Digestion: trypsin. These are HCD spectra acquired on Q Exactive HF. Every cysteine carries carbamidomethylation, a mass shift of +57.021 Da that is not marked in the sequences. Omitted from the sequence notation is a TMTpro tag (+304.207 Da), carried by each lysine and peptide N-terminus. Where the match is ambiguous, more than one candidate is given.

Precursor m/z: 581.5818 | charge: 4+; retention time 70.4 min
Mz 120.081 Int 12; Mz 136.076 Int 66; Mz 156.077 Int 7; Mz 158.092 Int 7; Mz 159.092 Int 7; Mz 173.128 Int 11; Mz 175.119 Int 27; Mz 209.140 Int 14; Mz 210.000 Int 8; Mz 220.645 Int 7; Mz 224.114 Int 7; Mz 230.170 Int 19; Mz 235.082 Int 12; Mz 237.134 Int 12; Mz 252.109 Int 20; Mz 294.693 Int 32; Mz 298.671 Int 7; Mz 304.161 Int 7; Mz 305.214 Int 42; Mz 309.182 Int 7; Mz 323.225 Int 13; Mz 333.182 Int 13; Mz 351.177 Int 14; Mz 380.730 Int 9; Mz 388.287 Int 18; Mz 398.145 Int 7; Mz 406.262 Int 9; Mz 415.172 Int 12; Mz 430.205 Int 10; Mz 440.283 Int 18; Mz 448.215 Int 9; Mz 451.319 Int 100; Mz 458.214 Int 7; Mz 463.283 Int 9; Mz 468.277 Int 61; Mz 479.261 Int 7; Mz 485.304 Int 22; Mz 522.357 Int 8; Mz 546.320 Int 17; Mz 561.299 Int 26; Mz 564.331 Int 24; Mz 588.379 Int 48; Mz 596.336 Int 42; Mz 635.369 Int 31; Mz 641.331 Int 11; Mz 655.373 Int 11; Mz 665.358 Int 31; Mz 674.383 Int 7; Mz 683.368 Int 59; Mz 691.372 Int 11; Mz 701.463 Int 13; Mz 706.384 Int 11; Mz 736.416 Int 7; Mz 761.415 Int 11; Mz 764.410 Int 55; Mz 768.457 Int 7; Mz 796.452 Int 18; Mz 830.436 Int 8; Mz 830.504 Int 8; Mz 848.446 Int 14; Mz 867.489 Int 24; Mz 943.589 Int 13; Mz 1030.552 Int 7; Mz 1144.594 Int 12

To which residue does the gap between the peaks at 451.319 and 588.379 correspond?
Taking the difference yields 137.060, in agreement with histidine (H), residue mass 137.059.

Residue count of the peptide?
The peptide is 14 residues long.

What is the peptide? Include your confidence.
YQSLAYNHVLEIHK
Certainty: 99%

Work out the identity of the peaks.
ion	m/z
y1	451.319
y2	588.379
y2++	294.693
y3	701.463
y4	830.504
y5	943.589
b1	468.277
b2	596.336
b3	683.368
b4	796.452
b5	867.489
b6	1030.552
b7	1144.594
b8++	641.331
b3-H2O	665.358
a1	440.283
a3	655.373
a4	768.457
int(HV-CO)	209.140
int(NH-CO)	224.114
int(HV)	237.134
int(NH)	252.109
int(NHV)	351.177
int(YNH)	415.172
int(HVLE)	479.261
Y immonium	136.076
whole tag	305.214

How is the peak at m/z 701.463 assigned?
The peak at m/z 701.463 is assigned to y3, which represents the last 3 residues (IHK), charge 1+.